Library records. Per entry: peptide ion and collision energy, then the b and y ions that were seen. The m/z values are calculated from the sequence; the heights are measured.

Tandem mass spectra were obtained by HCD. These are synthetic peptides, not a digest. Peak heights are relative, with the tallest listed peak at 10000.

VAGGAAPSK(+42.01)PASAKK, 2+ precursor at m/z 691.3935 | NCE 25
147.11, int 100 "y1"
171.11, int 300 "b2"
285.16, int 200 "b4"
346.24, int 100 "y3"
356.19, int 1300 "b5"
427.23, int 3799 "b6"
433.28, int 100 "y4"
478.28, int 1000 "y9^2"
513.80, int 1100 "y10^2"
549.32, int 200 "y11^2"
577.83, int 500 "y12^2"
601.37, int 1700 "y6"
606.34, int 3301 "y13^2"
641.86, int 1300 "y14^2"
781.42, int 700 "b9"
858.50, int 200 "y8"
955.56, int 10000 "y9"
1026.59, int 2500 "y10"
1097.63, int 200 "y11"
1107.58, int 200 "b13"
1211.67, int 400 "y13"

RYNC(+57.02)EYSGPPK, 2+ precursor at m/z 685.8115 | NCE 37
147.11, int 400 "y1"
244.17, int 3000 "y2"
320.17, int 200 "b2"
341.22, int 4099 "y3"
362.15, int 500 "b5^2"
398.24, int 1300 "y4"
434.21, int 500 "b3"
443.68, int 100 "b6^2"
485.27, int 600 "y5"
487.20, int 300 "b7^2"
515.71, int 200 "b8^2"
594.25, int 800 "b4"
648.34, int 300 "y6"
723.29, int 3601 "b5"
886.35, int 1000 "b6"
973.38, int 1100 "b7"
1030.40, int 10000 "b8"
1127.46, int 200 "b9"

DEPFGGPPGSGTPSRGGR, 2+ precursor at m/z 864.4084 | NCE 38
175.12, int 1700 "y1"
245.08, int 1200 "b2"
289.16, int 1300 "y3"
342.13, int 800 "b3"
514.77, int 900 "y11^2"
563.29, int 3401 "y12^2"
591.80, int 1400 "y13^2"
603.24, int 200 "b6"
620.31, int 1600 "y14^2"
629.35, int 600 "y6"
693.85, int 700 "y15^2"
742.37, int 10000 "y16^2"
787.42, int 600 "y8"
806.89, int 5698 "y17^2"
1028.52, int 800 "y11"
1125.58, int 200 "y12"